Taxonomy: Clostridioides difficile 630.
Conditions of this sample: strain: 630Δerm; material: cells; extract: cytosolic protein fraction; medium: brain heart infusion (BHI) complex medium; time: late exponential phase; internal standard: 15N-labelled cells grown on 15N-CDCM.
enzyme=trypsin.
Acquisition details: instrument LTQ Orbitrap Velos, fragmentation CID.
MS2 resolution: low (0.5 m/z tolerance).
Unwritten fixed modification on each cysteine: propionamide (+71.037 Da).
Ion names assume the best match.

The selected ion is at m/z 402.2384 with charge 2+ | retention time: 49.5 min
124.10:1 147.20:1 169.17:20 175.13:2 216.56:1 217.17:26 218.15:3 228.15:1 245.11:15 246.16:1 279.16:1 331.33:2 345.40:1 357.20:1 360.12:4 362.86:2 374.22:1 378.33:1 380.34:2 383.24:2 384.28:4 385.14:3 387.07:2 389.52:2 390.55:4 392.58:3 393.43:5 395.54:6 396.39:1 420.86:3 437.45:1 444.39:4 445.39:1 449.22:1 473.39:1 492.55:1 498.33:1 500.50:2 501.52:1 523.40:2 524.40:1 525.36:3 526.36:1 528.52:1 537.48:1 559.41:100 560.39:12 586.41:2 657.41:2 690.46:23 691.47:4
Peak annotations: 559.41: y5, 217.17: a2, 690.46: y6, 245.11: b2, 560.39: y5 iso1, 393.43: parent-H2O²⁺, 360.12: b3, 444.39: y4, 691.47: y6 iso1, 331.33: y3, 445.39: y4 iso1
Best hit: LMDILAK 98%
PTMs: none | Error: -0.0 ppm | Cleavages seen: 4 of 6 | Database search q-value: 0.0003 | Protein match: Cell wall protein cwp22 (cwp22, Q183E7) | Order taken from the database: L5-K7